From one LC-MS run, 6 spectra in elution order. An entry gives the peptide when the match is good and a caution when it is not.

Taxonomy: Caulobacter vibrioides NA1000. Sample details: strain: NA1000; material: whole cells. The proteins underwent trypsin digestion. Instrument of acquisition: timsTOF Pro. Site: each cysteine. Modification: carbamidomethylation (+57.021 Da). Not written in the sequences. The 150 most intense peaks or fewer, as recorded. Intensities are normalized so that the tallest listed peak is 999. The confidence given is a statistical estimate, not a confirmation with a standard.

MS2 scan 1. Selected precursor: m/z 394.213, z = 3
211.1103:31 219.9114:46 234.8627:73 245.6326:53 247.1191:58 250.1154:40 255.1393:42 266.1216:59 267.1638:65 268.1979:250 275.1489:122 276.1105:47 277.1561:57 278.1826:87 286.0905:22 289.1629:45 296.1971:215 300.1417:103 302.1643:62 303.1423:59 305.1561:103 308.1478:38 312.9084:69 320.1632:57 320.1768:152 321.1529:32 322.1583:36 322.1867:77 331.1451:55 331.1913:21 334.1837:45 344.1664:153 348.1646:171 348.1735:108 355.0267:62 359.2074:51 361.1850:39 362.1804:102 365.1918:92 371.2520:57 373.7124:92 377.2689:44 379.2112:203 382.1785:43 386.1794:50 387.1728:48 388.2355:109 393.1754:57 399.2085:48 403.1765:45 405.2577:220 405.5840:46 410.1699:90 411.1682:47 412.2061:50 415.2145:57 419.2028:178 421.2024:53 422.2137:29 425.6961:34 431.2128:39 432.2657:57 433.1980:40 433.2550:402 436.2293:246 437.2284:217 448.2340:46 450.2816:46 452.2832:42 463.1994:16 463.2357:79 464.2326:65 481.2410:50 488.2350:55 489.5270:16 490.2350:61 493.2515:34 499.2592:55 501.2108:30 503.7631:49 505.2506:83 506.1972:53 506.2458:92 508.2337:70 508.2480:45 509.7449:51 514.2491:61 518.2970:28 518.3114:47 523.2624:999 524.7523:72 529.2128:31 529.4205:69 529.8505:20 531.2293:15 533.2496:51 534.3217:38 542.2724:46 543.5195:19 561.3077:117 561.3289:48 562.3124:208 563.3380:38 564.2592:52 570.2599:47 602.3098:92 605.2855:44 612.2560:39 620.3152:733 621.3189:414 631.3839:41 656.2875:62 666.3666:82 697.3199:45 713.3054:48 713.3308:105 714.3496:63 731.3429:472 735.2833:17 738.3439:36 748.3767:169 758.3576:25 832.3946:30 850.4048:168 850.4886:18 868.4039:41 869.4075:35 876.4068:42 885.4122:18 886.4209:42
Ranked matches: not identified

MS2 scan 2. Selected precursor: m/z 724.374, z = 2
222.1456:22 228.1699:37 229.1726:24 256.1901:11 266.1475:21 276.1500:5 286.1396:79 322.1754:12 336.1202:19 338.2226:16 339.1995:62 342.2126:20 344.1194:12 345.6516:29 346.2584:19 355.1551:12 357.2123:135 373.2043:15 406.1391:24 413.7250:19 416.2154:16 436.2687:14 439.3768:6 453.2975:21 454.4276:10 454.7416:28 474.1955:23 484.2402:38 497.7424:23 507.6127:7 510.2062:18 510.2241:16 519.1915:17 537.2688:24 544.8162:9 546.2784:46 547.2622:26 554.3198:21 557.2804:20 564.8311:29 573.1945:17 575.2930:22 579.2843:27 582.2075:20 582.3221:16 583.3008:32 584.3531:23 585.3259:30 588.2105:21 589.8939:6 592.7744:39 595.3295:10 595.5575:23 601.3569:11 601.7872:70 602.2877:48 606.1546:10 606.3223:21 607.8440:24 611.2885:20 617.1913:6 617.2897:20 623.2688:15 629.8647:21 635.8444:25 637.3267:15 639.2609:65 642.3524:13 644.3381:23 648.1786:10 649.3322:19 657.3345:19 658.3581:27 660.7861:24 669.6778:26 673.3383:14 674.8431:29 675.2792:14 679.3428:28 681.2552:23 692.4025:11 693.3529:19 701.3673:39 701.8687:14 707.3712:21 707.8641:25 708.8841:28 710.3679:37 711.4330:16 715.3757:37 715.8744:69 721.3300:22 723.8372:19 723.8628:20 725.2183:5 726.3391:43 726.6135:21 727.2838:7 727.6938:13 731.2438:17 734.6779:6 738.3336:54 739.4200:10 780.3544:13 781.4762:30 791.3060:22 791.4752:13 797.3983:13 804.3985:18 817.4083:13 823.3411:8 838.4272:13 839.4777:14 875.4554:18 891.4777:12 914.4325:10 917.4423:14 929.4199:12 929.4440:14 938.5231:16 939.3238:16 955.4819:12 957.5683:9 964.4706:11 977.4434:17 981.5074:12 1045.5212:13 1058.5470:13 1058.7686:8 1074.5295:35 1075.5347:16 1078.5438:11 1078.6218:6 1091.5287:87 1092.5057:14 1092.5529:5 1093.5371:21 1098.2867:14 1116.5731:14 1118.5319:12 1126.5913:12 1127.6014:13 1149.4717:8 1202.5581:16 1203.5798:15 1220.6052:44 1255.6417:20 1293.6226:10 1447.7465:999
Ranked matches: not identified

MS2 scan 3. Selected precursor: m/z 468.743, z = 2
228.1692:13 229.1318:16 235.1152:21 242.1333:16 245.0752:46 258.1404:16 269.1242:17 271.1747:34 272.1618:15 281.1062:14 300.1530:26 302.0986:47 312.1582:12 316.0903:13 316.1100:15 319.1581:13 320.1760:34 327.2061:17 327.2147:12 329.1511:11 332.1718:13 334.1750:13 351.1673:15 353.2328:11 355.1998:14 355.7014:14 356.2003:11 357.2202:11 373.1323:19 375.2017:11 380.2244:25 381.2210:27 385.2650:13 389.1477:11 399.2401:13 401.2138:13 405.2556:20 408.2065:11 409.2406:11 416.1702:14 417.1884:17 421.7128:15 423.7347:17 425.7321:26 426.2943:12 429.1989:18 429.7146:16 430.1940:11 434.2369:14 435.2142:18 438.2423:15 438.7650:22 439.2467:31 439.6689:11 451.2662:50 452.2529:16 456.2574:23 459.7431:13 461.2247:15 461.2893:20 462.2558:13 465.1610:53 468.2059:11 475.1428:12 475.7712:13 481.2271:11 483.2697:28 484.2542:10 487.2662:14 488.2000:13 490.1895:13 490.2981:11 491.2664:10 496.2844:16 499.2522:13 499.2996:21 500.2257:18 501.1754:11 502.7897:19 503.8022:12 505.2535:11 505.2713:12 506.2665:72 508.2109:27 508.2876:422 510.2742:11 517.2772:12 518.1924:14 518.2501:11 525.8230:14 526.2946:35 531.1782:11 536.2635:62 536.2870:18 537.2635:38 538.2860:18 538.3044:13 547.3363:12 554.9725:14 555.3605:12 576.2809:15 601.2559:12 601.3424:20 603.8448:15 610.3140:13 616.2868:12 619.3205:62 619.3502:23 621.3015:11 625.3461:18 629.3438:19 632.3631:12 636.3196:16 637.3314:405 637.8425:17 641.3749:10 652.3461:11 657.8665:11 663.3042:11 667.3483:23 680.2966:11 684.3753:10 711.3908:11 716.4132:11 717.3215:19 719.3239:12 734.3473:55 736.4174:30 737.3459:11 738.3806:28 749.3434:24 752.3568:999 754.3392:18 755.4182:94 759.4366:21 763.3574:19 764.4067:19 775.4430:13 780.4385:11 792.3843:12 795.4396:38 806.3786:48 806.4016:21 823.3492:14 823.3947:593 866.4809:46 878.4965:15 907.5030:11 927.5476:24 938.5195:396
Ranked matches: unidentified

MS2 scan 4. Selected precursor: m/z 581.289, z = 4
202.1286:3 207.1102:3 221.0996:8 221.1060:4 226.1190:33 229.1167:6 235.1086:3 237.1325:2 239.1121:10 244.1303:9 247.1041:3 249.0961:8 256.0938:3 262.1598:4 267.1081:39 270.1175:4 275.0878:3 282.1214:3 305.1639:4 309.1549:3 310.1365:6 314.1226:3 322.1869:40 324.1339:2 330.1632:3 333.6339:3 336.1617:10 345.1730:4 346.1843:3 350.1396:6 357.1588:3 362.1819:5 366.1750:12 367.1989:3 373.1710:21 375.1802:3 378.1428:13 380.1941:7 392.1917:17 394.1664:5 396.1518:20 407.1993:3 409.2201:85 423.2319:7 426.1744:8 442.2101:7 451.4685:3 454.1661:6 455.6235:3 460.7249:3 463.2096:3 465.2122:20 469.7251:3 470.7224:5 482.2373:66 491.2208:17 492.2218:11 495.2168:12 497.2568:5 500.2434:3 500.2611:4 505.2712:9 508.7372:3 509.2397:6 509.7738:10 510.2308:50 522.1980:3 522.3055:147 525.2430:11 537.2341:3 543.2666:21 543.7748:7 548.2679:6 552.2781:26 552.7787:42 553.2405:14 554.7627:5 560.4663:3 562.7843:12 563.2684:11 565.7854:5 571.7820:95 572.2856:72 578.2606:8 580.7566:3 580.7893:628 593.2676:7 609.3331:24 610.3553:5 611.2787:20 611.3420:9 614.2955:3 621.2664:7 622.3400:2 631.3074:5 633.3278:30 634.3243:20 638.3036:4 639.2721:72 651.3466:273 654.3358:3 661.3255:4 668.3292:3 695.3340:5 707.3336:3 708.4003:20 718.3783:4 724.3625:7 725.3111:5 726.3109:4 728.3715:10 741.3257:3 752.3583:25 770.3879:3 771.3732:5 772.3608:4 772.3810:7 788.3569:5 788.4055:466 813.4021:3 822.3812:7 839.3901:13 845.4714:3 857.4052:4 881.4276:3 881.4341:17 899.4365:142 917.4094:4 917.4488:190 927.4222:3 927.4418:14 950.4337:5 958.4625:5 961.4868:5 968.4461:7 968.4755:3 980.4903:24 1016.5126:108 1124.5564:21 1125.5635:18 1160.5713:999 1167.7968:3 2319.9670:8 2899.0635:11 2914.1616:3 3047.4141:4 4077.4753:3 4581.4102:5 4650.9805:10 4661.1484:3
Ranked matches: not identified

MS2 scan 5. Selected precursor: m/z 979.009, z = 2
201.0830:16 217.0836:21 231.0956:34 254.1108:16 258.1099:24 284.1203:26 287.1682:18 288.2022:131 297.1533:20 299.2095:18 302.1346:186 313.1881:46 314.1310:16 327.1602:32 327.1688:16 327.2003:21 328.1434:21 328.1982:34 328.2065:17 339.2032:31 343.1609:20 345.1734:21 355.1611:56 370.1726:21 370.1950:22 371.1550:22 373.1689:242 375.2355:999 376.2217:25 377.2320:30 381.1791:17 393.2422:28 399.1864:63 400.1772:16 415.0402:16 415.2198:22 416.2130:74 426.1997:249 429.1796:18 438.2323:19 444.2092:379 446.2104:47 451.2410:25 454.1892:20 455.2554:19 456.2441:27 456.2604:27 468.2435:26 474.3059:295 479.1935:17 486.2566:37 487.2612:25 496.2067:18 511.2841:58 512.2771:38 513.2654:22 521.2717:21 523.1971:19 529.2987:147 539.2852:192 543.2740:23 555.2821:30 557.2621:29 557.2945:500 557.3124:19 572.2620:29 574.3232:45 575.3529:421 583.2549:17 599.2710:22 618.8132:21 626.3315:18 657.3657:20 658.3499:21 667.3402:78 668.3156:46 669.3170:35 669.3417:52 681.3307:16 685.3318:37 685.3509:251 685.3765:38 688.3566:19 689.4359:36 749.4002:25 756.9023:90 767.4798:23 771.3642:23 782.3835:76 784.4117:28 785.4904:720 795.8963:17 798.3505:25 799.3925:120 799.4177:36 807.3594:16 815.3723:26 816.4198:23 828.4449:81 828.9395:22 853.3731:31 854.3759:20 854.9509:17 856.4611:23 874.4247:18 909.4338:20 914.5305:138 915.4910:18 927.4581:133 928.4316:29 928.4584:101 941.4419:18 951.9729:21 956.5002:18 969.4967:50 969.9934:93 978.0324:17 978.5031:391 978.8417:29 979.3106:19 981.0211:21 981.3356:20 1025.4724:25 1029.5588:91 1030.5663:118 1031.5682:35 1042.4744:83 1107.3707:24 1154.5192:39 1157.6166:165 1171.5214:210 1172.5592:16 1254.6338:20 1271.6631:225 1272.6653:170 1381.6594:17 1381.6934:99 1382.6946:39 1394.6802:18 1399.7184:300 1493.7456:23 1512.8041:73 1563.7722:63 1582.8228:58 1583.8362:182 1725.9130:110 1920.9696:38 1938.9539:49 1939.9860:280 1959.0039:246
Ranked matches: none found
A peptide near this m/z would explain some peaks: TEAAALQNQDEPITVSIR [z=2] - b2 231.10, y2 288.20, b3 302.13, b4 373.17, y3 375.24, b5 444.21, y4 474.31, b6 557.29, y5 575.35, b7 685.35, y7 785.49, b8 799.39, y8 914.53, b9 927.46, y9 1029.56, b10 1042.47, y10 1157.62, b11 1171.52, y11 1271.66, b13 1381.66, y12 1399.72, y13 1512.80, y14 1583.84, y16 1725.91

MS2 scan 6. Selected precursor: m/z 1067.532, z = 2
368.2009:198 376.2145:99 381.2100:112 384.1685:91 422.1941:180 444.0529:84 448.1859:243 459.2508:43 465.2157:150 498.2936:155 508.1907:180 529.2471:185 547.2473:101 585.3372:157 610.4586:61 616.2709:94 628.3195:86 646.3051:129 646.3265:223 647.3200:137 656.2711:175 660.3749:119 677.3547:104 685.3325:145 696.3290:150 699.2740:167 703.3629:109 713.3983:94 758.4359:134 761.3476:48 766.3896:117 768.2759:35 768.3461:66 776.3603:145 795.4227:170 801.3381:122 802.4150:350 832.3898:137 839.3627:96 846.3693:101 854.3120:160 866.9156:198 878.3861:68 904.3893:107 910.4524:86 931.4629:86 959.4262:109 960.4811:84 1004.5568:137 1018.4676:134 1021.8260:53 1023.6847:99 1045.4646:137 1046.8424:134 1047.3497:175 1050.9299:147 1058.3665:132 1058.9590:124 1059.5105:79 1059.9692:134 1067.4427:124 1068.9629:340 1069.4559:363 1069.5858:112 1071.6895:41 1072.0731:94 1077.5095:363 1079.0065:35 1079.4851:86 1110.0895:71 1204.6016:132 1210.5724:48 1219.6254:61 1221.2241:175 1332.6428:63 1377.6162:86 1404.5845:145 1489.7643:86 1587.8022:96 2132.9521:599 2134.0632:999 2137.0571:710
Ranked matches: no confident match